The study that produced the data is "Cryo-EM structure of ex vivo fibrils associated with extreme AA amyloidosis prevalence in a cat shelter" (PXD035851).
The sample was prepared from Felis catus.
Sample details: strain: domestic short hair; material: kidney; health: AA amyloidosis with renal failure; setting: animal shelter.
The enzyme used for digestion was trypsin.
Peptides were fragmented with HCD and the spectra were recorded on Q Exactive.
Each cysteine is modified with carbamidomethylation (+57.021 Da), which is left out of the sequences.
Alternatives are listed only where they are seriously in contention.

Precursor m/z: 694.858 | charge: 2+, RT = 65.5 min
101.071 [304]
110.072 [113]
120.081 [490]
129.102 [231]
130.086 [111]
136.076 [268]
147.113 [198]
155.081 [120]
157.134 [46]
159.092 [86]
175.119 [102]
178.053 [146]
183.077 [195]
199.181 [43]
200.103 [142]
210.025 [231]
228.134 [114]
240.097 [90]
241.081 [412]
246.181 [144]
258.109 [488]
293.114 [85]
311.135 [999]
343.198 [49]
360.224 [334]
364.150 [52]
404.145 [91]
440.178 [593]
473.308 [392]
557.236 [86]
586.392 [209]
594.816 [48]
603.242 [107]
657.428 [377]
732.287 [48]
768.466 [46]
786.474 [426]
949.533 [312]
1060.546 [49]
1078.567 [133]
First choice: (pyro)-QAQEYEALLNVK [near certain]
Modifications: cyclisation to pyroglutamate on the N-terminus | Molecular formula: C62H97N15O21 | Calculated mass: 1387.6983 Da | Intensity explained: 76% | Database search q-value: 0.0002 | Measured neutral mass: 1387.701 Da | Order not fixed by the main ion series: Q1-A2
Peak assignments:
mz,ion
101.071,immonium Q
129.102,y1-H2O
130.086,y1-NH3
136.076,immonium Y
147.113,y1
155.081,a2
183.077,b2
200.103,internal AQ
228.134,internal LN
240.097,internal QE-H2O
246.181,y2
258.109,internal QE
293.114,internal EY
311.135,b3
343.198,y3-NH3
360.224,y3
364.150,internal YEA
440.178,b4
473.308,y4
586.392,y5
594.816,y10-H2O(2+)
603.242,b5
657.428,y6
732.287,b6
768.466,y7-H2O
786.474,y7
949.533,y8